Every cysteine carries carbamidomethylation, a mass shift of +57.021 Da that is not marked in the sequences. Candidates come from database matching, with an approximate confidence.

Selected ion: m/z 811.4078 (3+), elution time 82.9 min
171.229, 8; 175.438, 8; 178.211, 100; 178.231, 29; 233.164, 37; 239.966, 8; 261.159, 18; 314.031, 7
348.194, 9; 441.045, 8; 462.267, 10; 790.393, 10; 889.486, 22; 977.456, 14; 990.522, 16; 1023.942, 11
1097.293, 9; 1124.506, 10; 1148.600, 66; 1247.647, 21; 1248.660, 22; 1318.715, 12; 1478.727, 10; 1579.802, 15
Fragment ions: y10 = 1148.600, a2 = 233.164, y11 M+1 = 1248.660, y7 = 889.486, y11 = 1247.647, b2 = 261.159, y8 = 990.522, y14 = 1579.802, b17-NH3^2 = 977.456, y12 = 1318.715, y13 = 1478.727, y14^2 = 790.393, y4 = 462.267, b3 = 348.194
Candidate: FLSFMNLTCAVGTTGQK[+114.0429]SISR
P(correct): 99%
PTMs: a diglycine remnant of ubiquitin on K17 | Elemental formula: C104H170N30O33S2 | Theoretical neutral mass: 2431.1988 Da | Precursor mass error: +1.1 ppm | Matched intensity: 59% | Bond coverage: 10 of 20 | Order taken from the database: F1-L2, F4-L7, G12-T13, G15-K17, S18-R21

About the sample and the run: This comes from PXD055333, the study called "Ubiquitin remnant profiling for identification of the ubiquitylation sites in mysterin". Source organism: Homo sapiens. Conditions of this sample: strain: HEK293T; material: cells; genotype: mysterin RING finger and RZ finger mutant (H4014N/H4509A) overexpression; extract: K-ε-GG ubiquitin remnant peptide enrichment. Protein cleavage by trypsin. Fragmentation was carried out by HCD, with Orbitrap Fusion Lumos as the instrument.